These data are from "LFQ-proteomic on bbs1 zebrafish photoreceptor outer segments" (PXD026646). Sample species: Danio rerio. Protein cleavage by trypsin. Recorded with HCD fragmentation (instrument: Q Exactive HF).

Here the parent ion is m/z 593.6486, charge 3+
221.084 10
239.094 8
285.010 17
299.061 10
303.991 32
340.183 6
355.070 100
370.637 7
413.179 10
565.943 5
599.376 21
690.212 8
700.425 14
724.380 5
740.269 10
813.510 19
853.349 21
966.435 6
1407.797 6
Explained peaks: 599.376: y_5, 700.425: y_6, 813.510: y_7, 740.269: b_6, 370.637: b_6^2+, 853.349: b_7, 966.435: b_8
Candidates:
1. M[Oxidation]DPHENILLTPLEIK (0.90)
Theoretical neutral mass: 1777.9284 Da | Backbone bonds with an ion: 5 of 14 | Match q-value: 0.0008